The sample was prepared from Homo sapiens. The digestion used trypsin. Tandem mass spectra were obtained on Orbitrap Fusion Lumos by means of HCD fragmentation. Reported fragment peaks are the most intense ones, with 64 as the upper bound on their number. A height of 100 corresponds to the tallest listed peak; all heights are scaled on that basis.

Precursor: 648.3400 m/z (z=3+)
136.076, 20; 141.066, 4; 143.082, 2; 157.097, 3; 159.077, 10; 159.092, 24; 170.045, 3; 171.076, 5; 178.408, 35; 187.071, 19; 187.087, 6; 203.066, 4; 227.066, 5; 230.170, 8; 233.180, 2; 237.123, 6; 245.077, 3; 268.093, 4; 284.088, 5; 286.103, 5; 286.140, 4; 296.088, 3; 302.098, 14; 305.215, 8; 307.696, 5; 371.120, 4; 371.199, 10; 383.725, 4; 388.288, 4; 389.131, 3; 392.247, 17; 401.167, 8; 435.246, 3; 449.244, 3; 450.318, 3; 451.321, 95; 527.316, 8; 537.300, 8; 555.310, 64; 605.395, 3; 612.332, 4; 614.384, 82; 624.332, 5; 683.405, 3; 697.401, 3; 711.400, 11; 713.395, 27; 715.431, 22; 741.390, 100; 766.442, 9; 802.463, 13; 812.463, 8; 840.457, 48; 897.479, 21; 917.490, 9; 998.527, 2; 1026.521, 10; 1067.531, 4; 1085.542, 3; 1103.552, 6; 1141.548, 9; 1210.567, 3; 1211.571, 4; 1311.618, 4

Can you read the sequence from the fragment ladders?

A precursor at m/z 648.3400 with charge 3+ means a neutral mass of 1941.998 Da.

Starting from water plus a proton (19.018), the y series reads from the C-terminus:
y1 451.321: +432.303 = K(+304.21)
y2 614.384: +163.063 = Y
y3 715.431: +101.047 = T
y4 802.463: +87.032 = S
y5 917.490: +115.027 = D
y ion 1103.552: +186.062 = a gap, perhaps W, or A + D, or E + G
End of the y ladder to MH+: 839.45 = residues not identified by this step

b-ion series, N-terminus onward, starting at 1.007 (a proton):
b1 392.247: +391.240 = S with the terminal +304.21
b2 555.310: +163.063 = Y
b3 741.390: +186.080 = W
b4 840.457: +99.067 = V
b5 897.479: +57.022 = G
b6 1026.521: +129.042 = E
b7 1141.548: +115.027 = D

[TMTpro]-SYWVGEDSTYK[TMTpro] is the matched peptide, and its calculated mass is 1941.997 Da.

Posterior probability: 99%
Fragment ions: {"y1": 451.321, "y2": 614.384, "y2(2+)": 307.696, "y3": 715.431, "y4": 802.463, "y5": 917.490, "y7": 1103.552, "b1": 392.247, "b2": 555.310, "b3": 741.390, "b4": 840.457, "b5": 897.479, "b6": 1026.521, "b7": 1141.548, "y7-H2O": 1085.542, "b2-H2O": 537.300, "b8-H2O": 1210.567, "b9-H2O": 1311.618, "a2": 527.316, "a3": 713.395, "a4": 812.463, "a6": 998.527, "int. VG": 157.097, "int. GE-CO": 159.077, "int. GE": 187.071, "int. DS": 203.066, "int. ED-H2O": 227.066, "int. ED": 245.077, "int. GED-H2O": 284.088, "int. VGE": 286.140, "int. GED": 302.098, "int. GEDS": 389.131, "int. VGED": 401.167, "imm. Y": 136.076, "imm. W": 159.092, "intact tag": 305.215, "b8-H2O 13C": 1211.571}